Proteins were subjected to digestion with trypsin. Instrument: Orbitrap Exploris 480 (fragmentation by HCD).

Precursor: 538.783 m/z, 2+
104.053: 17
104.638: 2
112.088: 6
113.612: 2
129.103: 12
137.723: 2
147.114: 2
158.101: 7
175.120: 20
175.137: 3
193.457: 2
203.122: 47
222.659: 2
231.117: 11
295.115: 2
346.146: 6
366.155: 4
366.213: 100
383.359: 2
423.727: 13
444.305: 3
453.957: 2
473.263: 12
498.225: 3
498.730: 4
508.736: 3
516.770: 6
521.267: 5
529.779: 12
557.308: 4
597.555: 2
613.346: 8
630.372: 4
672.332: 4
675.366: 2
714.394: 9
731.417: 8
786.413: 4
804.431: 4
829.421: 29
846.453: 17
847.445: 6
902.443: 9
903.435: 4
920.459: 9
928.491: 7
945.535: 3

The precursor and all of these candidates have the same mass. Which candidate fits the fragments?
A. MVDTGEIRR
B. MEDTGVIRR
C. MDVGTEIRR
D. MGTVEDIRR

MVDTGEIRR, candidate A. Matching the b and y ions to the spectrum gives 11 for A, 4 for B, 7 for C and 4 for D.

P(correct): 99%
Peaks accounted for: 366.21: y6 2+; 203.12: a2; 829.42: y7-NH3; 175.12: y1; 104.05: imm(M); 846.45: y7; 423.73: y7 2+; 473.26: y8 2+; 529.78: parent-H2O 2+; 231.12: b2; 902.44: b8; 714.39: y6-NH3; 731.42: y6; 613.35: y5-NH3; 928.49: y8-NH3; 346.15: b3; 112.09: imm(R-NH3); 630.37: y5; 444.31: y3